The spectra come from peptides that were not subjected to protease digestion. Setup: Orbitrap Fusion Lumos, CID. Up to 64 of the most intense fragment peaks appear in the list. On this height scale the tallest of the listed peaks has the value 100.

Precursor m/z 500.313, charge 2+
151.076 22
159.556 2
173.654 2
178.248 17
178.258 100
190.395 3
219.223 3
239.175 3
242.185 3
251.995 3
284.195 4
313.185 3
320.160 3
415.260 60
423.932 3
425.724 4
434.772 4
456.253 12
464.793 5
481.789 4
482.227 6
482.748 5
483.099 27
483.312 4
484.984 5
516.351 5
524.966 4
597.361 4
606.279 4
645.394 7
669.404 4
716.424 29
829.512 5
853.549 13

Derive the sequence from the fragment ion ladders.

In neutral form, the 2+ precursor at m/z 500.313 has a mass of 998.611 Da.

From a start of water plus a proton (19.018), the y ions read from the C-terminal end:
y 516.351: +497.333 = a stretch of undetermined residues
y 645.394: +129.043 = E
y 716.424: +71.030 = A
y 829.512: +113.088 = L/I
The gap from the last y ion to the whole peptide (MH+) is 170.11, which corresponds to tentatively A + V, or G + L/I, order unknown

The b series goes from the N-terminus, and its starting value is a proton (1.007):
b 284.195: +283.188 = a stretch of undetermined residues
b 597.361: +313.166 = a stretch of undetermined residues
b 853.549: +256.188 = tentatively K + K
Going from the last b ion to the whole peptide (MH+ minus water): 128.06 = Q

From b 597.361, y 516.351 and the neutral mass: 113.09 = L/I

Combined: {170.11}LAEL{256.188}Q. These steps give only the mass of each gap. Read L as L or I.

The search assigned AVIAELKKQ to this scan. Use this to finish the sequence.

AV accounts for the 170.11 gap (calc. 170.106).
KK accounts for the 256.188 gap (calc. 256.190).
Peptide mass: 998.612 Da (calculated).

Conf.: almost certain, 99%
Assigned peaks: 284.195 [b3], 415.260 [y7^2], 464.793 [y8^2], 516.351 [y4], 597.361 [b6], 645.394 [y5], 716.424 [y6], 829.512 [y7], 853.549 [b8]